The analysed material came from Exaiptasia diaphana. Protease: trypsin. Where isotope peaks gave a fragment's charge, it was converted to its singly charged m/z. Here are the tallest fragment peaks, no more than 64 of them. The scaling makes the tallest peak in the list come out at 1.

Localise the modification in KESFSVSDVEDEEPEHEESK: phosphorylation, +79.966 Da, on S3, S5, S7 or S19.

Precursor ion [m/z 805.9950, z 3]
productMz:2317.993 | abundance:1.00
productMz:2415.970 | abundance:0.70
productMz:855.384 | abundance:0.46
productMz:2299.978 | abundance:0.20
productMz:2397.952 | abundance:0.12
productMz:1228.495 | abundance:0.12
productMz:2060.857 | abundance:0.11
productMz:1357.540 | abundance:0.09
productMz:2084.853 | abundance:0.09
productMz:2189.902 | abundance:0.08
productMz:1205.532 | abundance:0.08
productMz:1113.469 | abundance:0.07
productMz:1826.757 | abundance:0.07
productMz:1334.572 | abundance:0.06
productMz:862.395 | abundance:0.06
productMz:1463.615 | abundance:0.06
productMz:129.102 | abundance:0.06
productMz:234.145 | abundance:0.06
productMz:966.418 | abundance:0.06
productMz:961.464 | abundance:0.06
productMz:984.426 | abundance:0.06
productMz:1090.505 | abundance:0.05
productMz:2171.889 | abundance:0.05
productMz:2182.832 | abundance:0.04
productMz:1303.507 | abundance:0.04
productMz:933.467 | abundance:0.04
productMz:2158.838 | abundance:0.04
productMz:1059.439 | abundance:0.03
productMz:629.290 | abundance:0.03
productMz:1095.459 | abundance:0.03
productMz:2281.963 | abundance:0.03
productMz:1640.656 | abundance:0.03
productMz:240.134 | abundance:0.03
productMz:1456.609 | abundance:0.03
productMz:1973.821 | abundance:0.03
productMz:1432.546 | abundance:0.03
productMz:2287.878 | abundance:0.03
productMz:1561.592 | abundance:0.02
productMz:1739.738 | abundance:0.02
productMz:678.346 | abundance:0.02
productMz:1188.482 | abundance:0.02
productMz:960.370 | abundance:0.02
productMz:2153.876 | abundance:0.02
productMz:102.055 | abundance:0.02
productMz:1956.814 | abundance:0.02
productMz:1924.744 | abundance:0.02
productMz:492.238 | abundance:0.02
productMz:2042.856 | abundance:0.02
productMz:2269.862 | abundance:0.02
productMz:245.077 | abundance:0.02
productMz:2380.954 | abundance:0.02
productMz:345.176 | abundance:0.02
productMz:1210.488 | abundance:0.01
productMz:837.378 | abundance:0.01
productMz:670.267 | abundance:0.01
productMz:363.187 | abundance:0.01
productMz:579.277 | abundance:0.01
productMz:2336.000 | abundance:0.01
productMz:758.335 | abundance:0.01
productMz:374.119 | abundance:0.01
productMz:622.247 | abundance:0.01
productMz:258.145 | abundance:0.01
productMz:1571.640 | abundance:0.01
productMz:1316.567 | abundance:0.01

The modification is placed on S7, which gives KESFSVS(+79.97)DVEDEEPEHEESK. ion(s): b5 at 579.277 and b6 at 678.346 | fits: S7 | does not fit: S5. Fits S7, not S3: b5 at 579.277 and b6 at 678.346. The signal assigned to y7 at 855.384, y10 at 1228.495 and y11 at 1357.540 is compatible with S7 and not with S19.

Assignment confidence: 99%
Fragment ions: 234.145 [y2] | 363.187 [y3] | 629.290 [y5] | 758.335 [y6] | 855.384 [y7] | 984.426 [y8] | 1113.469 [y9] | 1228.495 [y10] | 1357.540 [y11] | 1456.609 [y12] | 1571.640 [y13] | 2158.838 [y18] | 2287.878 [y19] | 258.145 [b2] | 345.176 [b3] | 579.277 [b5] | 678.346 [b6] | 960.370 [b8] | 1059.439 [b9] | 1188.482 [b10] | 1303.507 [b11] | 1432.546 [b12] | 1561.592 [b13] | 1924.744 [b16] | 2182.832 [b18] | 2269.862 [b19] | 129.102 [y1-H2O] | 837.378 [y7-H2O] | 966.418 [y8-H2O] | 1095.459 [y9-H2O] | 1210.488 [y10-H2O] | 670.267 [y11-H2O^2] | 1739.738 [y15-H3PO4] | 1973.821 [y17-H3PO4] | 2060.857 [y18-H3PO4] | 2189.902 [y19-H3PO4] | 240.134 [b2-H2O] | 862.395 [b8-H3PO4] | 961.464 [b9-H3PO4] | 1090.505 [b10-H3PO4] | 1205.532 [b11-H3PO4] | 1334.572 [b12-H3PO4] | 1463.615 [b13-H3PO4] | 1826.757 [b16-H3PO4] | 2084.853 [b18-H3PO4] | 2171.889 [b19-H3PO4] | 2415.970 [prec] | 245.077 [int. ED] | 374.119 [int. EDE] | 622.247 [int. PEHEE] | 102.055 [imm E]